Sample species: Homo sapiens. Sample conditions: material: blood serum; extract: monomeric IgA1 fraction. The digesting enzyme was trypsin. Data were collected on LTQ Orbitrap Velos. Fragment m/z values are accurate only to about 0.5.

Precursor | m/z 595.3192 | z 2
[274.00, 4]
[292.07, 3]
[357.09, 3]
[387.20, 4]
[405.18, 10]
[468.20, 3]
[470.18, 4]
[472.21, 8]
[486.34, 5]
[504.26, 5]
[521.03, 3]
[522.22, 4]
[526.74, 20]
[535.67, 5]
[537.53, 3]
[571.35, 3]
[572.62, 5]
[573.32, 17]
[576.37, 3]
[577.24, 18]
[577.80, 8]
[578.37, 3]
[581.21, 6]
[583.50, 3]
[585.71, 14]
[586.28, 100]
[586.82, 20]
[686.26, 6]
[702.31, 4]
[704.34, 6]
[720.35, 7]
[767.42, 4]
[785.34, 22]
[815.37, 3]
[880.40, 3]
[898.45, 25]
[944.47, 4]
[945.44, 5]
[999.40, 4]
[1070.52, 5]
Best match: LDQIESVITAT [0.99]
Mods: none
Formula: C51H88N12O20
Calculated monoisotopic mass: 1188.6238 Da
Precursor mass error: +0.1 ppm
Intensity explained: 66%
Backbone bonds with an ion: 7 of 10
Protein: Inter-alpha-trypsin inhibitor heavy chain H2 (ITIH2, P19823)
Specificity: one end was not made by the enzyme
Order taken from the database: L1-Q3, E5-S6
Labelled peaks: 274.00 y3-H2O, 292.07 y3, 357.09 b3, 387.20 y4-H2O, 405.18 y4, 470.18 b4, 486.34 y5-H2O, 504.26 y5, 571.35 a5, 573.32 y6-H2O, 581.21 b5-H2O, 586.28 precursor-H2O++, 686.26 b6, 702.31 y7-H2O, 720.35 y7, 767.42 b7-H2O, 785.34 b7, 815.37 y8-H2O, 880.40 b8-H2O, 898.45 b8, 944.47 y9-NH3, 999.40 b9, 1070.52 b10